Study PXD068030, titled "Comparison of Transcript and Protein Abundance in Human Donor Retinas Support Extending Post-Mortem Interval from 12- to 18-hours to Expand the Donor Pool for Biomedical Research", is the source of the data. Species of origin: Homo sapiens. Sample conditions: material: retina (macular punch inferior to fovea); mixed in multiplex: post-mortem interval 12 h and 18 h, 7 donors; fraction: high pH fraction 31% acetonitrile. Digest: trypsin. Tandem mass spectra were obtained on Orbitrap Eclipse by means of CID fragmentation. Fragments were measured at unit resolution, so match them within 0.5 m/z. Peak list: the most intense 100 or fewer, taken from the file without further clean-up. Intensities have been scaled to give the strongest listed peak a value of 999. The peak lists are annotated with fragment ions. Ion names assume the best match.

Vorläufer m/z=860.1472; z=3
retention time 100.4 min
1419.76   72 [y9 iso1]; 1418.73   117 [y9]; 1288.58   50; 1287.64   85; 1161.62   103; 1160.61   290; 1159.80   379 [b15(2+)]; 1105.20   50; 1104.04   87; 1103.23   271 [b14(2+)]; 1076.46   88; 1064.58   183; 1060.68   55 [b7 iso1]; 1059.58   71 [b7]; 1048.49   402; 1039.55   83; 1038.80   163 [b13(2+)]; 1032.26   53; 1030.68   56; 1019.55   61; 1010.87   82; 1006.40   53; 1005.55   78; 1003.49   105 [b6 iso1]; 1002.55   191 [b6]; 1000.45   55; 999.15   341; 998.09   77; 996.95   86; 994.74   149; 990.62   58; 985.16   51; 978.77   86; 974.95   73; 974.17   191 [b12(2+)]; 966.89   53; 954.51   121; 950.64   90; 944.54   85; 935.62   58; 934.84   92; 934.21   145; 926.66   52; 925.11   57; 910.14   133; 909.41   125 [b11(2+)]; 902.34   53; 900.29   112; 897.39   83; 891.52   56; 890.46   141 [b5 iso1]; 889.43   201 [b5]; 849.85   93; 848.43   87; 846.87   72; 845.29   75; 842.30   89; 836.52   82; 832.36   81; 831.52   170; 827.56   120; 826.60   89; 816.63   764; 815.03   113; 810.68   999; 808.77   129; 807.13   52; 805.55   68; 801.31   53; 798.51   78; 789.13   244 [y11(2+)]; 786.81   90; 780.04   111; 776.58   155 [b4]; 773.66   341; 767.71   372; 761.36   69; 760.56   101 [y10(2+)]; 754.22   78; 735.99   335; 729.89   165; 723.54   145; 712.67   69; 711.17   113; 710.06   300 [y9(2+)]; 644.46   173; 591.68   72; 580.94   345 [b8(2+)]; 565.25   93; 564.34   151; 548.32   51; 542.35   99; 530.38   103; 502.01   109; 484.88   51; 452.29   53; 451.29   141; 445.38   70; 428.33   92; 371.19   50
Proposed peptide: (+304.21)-LGDWLLGTPQK(+304.21)EEELEL (prob. 99%)
Formula: C105[13C]14H190N22[15N]4O36
Intensity explained: 24%
Bond coverage: 10 of 16
Source protein: Small integral membrane protein 40 (SMIM40, Q5STR5)
Organism: Homo sapiens
Neutral mass: 2577.420 Da
Order not fixed by the main ion series: L1-W4, P9-K11, E16-L17